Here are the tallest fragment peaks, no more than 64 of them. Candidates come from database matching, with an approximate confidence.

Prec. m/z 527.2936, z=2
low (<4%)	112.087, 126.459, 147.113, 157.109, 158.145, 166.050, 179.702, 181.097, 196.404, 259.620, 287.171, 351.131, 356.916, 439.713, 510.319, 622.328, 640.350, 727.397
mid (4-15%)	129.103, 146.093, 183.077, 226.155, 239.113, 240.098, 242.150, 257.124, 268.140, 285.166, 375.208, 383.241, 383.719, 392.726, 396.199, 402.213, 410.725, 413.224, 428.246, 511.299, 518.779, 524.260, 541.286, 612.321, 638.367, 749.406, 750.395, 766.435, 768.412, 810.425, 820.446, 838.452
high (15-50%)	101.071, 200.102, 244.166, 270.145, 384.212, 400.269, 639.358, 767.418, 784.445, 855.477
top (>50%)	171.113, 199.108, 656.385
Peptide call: (+27.99)-GLAQQQRPK - 90%
Modified residues: formylation on the N-terminus
Chemical formula: C44H76N16O14
Calculated monoisotopic mass: 1052.5727 Da
Mass error: -0.0 ppm
Bonds covered: 6 of 8
What each peak is: 101.071 Q immonium | 112.087 R-NH3 immonium | 129.103 y1-H2O | 147.113 y1 | 171.113 a2 | 181.097 b2-H2O | 199.108 b2 | 200.102 int. AQ | 226.155 y2-H2O | 242.150 a3 | 244.166 y2 | 257.124 int. QQ | 270.145 b3 | 285.166 int. QR | 383.241 y3-NH3 | 384.212 y6-NH3^2 | 392.726 y6^2 | 400.269 y3 | 413.224 int. QQR | 428.246 y7^2 | 510.319 y4-H2O | 511.299 y4-NH3 | 518.779 precursor-NH3^2 | 541.286 int. QQQR | 639.358 y5-NH3 | 656.385 y5 | 767.418 y6-NH3 | 784.445 y6 | 810.425 b7 | 838.452 y7-NH3 | 855.477 y7

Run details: The sample was obtained from Homo sapiens. Affinity purification mass spectrometry to identify proteins interacting with SKP2. Flag-tagged SKP2 was expressed in HEK293T cells and immunoprecipitated with anti-Flag antibody; an IgG immunoprecipitation served as control. Recorded for this sample: strain: HEK293T; material: immunoprecipitate from cells; treatment: anti-Flag pull-down. Digestion protease: trypsin. Instrument: Q Exactive HF, HCD.